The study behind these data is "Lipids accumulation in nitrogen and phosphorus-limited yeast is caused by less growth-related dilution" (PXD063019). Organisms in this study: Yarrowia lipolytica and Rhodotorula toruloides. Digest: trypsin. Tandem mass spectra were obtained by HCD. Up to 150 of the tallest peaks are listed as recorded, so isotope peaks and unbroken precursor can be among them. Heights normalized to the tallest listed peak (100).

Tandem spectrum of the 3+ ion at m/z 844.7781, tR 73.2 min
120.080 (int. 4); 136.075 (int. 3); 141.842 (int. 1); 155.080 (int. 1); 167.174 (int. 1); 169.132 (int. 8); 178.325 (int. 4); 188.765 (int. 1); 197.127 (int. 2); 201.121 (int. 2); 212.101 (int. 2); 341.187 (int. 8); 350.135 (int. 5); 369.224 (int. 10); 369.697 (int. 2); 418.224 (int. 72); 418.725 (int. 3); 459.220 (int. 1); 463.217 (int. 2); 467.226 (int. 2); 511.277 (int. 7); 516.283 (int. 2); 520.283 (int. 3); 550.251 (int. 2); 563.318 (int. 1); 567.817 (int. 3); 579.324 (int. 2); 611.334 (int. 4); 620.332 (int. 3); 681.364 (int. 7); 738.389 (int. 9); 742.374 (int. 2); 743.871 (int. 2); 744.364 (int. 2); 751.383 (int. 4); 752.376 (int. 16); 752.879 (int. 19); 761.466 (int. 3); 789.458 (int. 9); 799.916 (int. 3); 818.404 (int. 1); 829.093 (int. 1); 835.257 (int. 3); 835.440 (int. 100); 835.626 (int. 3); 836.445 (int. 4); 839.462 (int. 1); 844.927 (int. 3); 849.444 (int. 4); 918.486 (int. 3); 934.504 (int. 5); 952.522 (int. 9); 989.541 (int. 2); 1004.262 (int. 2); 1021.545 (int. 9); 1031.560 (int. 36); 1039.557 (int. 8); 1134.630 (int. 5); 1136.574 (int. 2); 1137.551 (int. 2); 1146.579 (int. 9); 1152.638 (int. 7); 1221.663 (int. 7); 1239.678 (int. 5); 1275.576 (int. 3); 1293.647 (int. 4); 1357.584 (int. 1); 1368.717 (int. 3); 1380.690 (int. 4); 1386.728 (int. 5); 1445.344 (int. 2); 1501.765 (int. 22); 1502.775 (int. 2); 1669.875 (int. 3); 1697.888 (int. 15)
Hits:
1. LIAHSGPIYSLSFDPVPGPSQPPR 99%
Modifications: none
Formula: C117H178N30O33
Monoisotopic mass: 2531.3173 Da
Precursor mass error: -1.9 ppm
Precursor neutral mass: 2531.312 Da
Marked peaks:
y_3: 369.22
y_6: 681.36
y_6^2: 341.19
y_7: 738.39
y_7^2: 369.70
y_8: 835.44
y_8^2: 418.22
y_9: 934.50
y_10: 1031.56
y_10^2: 516.28
y_11: 1146.58
y_12: 1293.65
y_13: 1380.69
b_6: 579.32
b_8: 789.46
b_9: 952.52
b_10: 1039.56
b_10^2: 520.28
b_11: 1152.64
b_12: 1239.68
b_12^2: 620.33
b_13: 1386.73
b_14: 1501.77
b_14^2: 751.38
b_15^2: 799.92
b_16: 1697.89
b_16^2: 849.44
y_8-NH3: 818.40
b_10-H2O: 1021.55
b_10-H2O^2: 511.28
b_11-H2O: 1134.63
b_11-H2O^2: 567.82
b_12-H2O: 1221.66
b_12-H2O^2: 611.33
b_13-H2O: 1368.72
b_14-H2O^2: 742.37
a_8: 761.47
internal GP: 155.08
internal PV-CO: 169.13
internal PV: 197.13
internal SL: 201.12
internal SFD: 350.14
internal FDPV: 459.22
internal LSFD: 463.22
internal PGPSQ: 467.23
Imm-F: 120.08
Imm-Y: 136.08
y_8^2 13C: 418.73
y_8 13C: 836.45
b_14 13C: 1502.78